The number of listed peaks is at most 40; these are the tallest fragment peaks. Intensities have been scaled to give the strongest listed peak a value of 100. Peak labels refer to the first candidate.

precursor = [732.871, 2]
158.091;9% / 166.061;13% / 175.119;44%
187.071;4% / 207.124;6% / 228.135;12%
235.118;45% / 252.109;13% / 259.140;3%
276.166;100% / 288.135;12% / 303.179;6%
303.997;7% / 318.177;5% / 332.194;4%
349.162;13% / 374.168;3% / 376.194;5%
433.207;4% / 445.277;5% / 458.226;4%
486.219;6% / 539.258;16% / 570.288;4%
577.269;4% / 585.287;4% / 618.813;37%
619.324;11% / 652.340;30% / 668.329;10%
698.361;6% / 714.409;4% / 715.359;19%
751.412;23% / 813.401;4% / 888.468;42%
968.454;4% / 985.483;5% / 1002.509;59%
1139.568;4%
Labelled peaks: y1-NH3+ 158.091 | y1+ 175.119 | int. PH-CO 207.124 | int. PH 235.118 | int. HN 252.109 | int. PHN 349.162 | y3+ 376.194 | int. PHNH 486.219 | y4+ 539.258 | y9++ 570.288 | b5+ 577.269 | int. PHNHV 585.287 | y10++ 618.813 | y5+ 652.340 | y6+ 751.412 | b7+ 813.401 | y7+ 888.468 | y8-NH3+ 985.483 | y8+ 1002.509 | y9+ 1139.568
Sequence: LDPHNHVLYSNR
Estimated probability: 99%
Modified residues: none; Molecular formula: C64H97N21O19; Matched intensity: 61%; Bonds covered: 9 of 11; From protein: Stress-induced-phosphoprotein 1 (STIP1, P31948); Protein's organism: Homo sapiens; Residues the ladder does not order: L1-D2, S10-N11

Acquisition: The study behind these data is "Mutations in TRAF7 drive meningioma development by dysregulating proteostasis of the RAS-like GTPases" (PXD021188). In terms of species, the sample is from Homo sapiens. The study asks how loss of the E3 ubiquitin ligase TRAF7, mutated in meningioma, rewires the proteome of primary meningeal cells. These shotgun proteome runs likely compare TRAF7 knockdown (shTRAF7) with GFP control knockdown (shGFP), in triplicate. Recorded for this sample: material: primary meningeal cells; extract: tryptic digest, total proteome. Protease for the digest: trypsin. Mass spectrometer used: Q Exactive HF.